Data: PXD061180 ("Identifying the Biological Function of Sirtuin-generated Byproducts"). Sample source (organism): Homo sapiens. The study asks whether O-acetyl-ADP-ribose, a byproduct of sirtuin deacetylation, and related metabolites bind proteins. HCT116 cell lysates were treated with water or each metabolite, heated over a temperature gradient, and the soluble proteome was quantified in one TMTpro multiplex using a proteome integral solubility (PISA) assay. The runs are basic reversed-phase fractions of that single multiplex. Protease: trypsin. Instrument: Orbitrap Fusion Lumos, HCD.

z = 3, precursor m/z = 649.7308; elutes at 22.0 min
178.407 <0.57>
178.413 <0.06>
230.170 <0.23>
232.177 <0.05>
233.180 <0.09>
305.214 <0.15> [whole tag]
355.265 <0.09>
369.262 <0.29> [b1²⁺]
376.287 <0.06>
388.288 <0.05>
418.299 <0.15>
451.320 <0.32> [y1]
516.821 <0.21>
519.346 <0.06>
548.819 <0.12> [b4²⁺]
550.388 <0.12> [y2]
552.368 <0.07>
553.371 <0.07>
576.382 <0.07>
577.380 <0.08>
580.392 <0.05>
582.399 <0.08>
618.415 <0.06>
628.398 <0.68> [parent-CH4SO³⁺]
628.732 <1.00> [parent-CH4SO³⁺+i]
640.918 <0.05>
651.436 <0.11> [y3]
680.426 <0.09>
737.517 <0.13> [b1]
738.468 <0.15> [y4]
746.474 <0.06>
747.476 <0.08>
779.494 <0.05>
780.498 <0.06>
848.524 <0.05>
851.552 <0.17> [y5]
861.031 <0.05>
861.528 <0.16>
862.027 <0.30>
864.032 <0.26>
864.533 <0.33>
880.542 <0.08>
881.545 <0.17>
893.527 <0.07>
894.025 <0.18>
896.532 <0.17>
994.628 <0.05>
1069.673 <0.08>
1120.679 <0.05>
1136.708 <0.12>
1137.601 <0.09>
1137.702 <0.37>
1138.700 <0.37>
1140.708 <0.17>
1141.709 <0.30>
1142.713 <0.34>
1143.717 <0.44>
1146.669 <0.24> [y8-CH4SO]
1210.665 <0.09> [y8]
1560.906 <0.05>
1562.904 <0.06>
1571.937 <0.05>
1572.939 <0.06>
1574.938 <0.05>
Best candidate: [TMTpro]-K[TMTpro]PM[Oxidation]DLSTVK[TMTpro] - 0.90
Mods: a TMTpro tag on the N-terminus, a TMTpro tag on K1, oxidation on M3 and a TMTpro tag on K9
Intensity explained: 34%
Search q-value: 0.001
Protein match: E3 ubiquitin-protein ligase TRIM33 (TRIM33, Q9UPN9)
Order not fixed by the main ion series: P2-D4